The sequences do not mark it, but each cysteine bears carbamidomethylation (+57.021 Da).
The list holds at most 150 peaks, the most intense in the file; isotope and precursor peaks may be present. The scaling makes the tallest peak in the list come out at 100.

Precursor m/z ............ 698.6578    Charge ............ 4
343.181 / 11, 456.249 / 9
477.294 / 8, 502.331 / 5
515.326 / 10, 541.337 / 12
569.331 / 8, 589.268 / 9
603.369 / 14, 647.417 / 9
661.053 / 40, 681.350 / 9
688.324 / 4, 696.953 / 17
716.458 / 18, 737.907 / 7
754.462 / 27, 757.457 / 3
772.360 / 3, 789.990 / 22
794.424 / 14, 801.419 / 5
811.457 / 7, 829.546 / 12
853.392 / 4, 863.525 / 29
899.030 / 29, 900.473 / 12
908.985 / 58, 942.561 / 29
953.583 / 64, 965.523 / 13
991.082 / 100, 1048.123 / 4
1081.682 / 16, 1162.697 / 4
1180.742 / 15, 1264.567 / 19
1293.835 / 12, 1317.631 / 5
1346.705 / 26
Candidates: {"ILENVELPSAFADVIVKPVNKPVTAK": "firm"}
Mods: none | Intensity explained: 69% | Order not fixed by the main ion series: I1-V5, E6-L7, P18-V19, N20-K21, P22-K26
Identified fragments: y19 2+ 991.082 | y9 953.583 | y19 3+ 661.053 | y18 2+ 942.561 | y17 2+ 899.030 | y16 2+ 863.525 | y14 2+ 754.462 | y15 2+ 789.990 | y13 2+ 696.953 | y10 1081.682 | y11 1180.742 | b7-NH3 794.424 | y12 1293.835 | y10 2+ 541.337 | y5 515.326 | int. PSAFAD 589.268 | y12 2+ 647.417 | b6-NH3 681.350 | int. LENV 456.249 | y9 2+ 477.294 | b5 569.331 | b7 811.457 | y7 757.457

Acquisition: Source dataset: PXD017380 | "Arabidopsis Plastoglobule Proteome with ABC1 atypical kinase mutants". Taxon: Arabidopsis thaliana. Proteins were subjected to digestion with trypsin. The experiment used Q Exactive as its mass spectrometer.